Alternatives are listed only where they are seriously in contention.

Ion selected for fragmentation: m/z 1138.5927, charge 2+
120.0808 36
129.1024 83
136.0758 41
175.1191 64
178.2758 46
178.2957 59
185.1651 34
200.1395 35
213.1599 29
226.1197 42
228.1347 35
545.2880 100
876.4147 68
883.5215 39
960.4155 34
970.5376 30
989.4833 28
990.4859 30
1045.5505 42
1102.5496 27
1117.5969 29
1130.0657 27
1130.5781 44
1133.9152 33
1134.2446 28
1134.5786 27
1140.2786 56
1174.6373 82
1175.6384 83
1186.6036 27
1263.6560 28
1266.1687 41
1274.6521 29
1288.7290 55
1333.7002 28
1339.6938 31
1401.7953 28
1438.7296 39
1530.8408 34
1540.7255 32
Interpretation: TGSEMLQELLGFSPLKPLC[Carbamidomethyl]R
Estimated confidence: 0.90
Also possible: n/a
Elemental formula: C100H166N26O30S2 | Theoretical neutral mass: 2275.1705 Da | Matched intensity: 31% | Bonds covered: 6 of 19 | Protein: Nucleolar protein 9 (Nop9, Q8BMC4) | Residues: 105-124 | Organism: Mus musculus | Precursor neutral mass: 2275.171 Da
Ions assigned:
545.2880	y4
1175.6384	y10 isotope
1174.6373	y10
175.1191	y1
883.5215	y7
120.0808	immonium F
970.5376	y8
1117.5969	y9
1102.5496	b10
1130.0657	parent-NH3^2+

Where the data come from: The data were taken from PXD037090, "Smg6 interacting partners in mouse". Source species: Mus musculus. Sample details: material: chromatoid body from testis; genotype: control (Smg6 floxed, Ngn3-Cre negative); extract: DDX4 immunoprecipitation (chromatoid body isolation). Cleaved with trypsin. Fragmentation by HCD; spectra measured on LTQ Orbitrap Elite.